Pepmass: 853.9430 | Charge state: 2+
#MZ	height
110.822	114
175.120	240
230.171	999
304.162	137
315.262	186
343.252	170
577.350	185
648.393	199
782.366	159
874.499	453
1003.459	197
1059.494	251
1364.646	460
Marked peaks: 175.120 y1 +R, 304.162 y2 +E, 1059.494 y9, 1364.646 y12 +SFA, 343.252 b1 +(+229.16)-I, 577.350 b3 +SF, 648.393 b4 +A, 874.499 b6 +PE, 315.262 a1, 230.171 intact tag
Possible peptides:
1) (+229.16)-ISFAPEIASEEER	secure
Mods: a TMT 6/10/11-plex tag on the N-terminus | Theoretical neutral mass: 1705.8726 Da | Precursor error: -0.7 ppm | Explained intensity: 87% | Cleavages seen: 6 of 12 | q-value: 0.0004 | From protein: Ribosyldihydronicotinamide dehydrogenase [quinone] (NQO2, P16083) | Residues: 189-201 | Specificity: one end was not made by the enzyme

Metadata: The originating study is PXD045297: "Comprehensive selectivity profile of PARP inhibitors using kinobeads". Derived from Homo sapiens. Conditions of this sample: material: lysate mix of HEK293, K-562, HepG2 cells and placenta; method: kinobeads pull-down, TMT labelled. The peptides come from proteins digested with trypsin.